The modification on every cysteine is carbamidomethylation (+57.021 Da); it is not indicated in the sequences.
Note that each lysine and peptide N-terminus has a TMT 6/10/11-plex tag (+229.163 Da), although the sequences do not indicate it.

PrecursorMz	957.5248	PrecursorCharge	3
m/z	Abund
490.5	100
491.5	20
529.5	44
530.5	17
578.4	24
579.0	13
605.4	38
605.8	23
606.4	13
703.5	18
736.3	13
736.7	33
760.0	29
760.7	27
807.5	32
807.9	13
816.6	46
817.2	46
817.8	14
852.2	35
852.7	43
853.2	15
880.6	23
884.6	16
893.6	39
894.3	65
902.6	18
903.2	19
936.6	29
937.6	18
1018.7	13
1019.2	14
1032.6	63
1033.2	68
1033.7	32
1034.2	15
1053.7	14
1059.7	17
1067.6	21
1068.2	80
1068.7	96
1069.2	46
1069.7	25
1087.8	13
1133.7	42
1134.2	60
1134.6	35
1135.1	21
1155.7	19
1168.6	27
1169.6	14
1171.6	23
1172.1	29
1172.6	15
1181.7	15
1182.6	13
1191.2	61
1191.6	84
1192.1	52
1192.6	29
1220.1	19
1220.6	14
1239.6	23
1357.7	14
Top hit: LADLIERDHLLLATMEAMN[Deamidated]GGK, probability 0.99
Chemical formula: C119[13C]8H214N30[15N]2O38S2
Calculated mass: 2869.5447 Da
Precursor mass error: +2.7 ppm
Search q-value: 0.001
From protein: Aldehyde dehydrogenase 1A1 (ALDH1A1, P48644)
Residues: 92-113
Protein's organism: Bos taurus
Interpreted peaks:
y3+ 490.5
y3+ M+1 491.5
b3+ 529.5
b3+ M+1 530.5
b8++ 578.4
y4+ 605.4
b10++ 703.5
y5+ 736.7
b11++ 760.0
y6+ 807.5
b12++ 816.6
b13++ 852.2
b6+ 884.6
b14++ 902.6
y7+ 936.6
y7+ M+1 937.6
b16++ 1032.6
y8+ 1067.6
b17++ 1068.2
b18++ 1133.7
b8+ 1155.7
y9+ 1168.6
y9+ M+1 1169.6
b19++ 1191.2
y10+ or b21-H2O++ 1239.6

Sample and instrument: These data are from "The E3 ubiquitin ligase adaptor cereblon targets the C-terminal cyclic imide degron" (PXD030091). Species listed for the study: Homo sapiens and Bos taurus. Experimental condition: material: eye lens; extract: tryptic peptides, high-pH reversed-phase fraction; fraction: 4. Proteins were digested with trypsin. Acquisition: CID on Orbitrap Fusion Lumos. Fragment m/z values are accurate only to about 0.5.